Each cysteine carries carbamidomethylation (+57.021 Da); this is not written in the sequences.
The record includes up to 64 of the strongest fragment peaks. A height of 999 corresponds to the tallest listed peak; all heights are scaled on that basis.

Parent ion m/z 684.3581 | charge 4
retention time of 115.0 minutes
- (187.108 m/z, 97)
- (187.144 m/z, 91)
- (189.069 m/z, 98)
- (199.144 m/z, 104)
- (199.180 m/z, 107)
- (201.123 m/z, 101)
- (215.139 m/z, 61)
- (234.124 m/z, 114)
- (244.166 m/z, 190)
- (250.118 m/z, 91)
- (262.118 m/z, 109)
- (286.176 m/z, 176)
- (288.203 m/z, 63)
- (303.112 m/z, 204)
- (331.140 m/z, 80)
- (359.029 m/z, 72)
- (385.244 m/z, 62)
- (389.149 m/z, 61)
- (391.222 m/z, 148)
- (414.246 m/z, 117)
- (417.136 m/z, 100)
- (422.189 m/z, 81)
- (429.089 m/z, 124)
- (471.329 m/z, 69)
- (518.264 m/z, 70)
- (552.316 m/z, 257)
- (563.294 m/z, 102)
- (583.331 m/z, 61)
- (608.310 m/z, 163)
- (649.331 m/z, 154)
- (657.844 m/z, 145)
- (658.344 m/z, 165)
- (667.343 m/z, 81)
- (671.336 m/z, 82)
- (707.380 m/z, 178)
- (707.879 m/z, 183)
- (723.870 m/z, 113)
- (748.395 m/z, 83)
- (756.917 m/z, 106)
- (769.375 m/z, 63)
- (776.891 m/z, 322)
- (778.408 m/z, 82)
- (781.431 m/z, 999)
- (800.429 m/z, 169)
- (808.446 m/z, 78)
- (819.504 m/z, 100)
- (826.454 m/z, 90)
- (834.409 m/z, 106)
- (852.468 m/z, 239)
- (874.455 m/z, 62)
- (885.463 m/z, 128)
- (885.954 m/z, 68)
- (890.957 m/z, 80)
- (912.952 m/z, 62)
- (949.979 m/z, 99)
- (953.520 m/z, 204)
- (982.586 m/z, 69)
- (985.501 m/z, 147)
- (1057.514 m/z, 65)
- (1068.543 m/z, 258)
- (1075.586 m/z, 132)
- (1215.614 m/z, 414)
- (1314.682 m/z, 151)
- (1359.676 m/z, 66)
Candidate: [+42.0106]-M[+15.9949]RLVKGMNFSVVVFDTAPTGHTLR (prob. 0.55); alternatively [+42.0106]-MRLVKGM[+15.9949]NFSVVVFDTAPTGHTLR (prob. 0.45)
The peaks do not settle the modification site.
Protein: ATPase GET3 (GET3, O43681)
Observed mass: 2733.403 Da
Annotated peaks (best match): 288.203 = y2, 583.331 = y5, 781.431 = y7, 391.222 = y7(2+), 852.468 = y8, 953.520 = y9, 1068.543 = y10, 1215.614 = y11, 608.310 = y11(2+), 1314.682 = y12, 657.844 = y12(2+), 707.380 = y13(2+), 756.917 = y14(2+), 800.429 = y15(2+), 649.331 = y12-NH3(2+), 748.395 = y14-NH3(2+), 187.108 = internal SV, 187.144 = internal TL-CO, 189.069 = internal GM, 199.144 = internal VV, 215.139 = internal TL, 234.124 = internal NF-CO, 262.118 = internal NF, 286.176 = internal SVV, 303.112 = internal GMN, 385.244 = internal SVVV, 658.344 = y12(2+)+i, 707.879 = y13(2+)+i

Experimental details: Taxonomy: Homo sapiens. Sample conditions: run type: fraction series; material: cell lysate tryptic digest; method: 2D SCX-RP UHPLC-MS/MS, long gradients; fraction: SCX 100 mM salt step. Fragmented by HCD.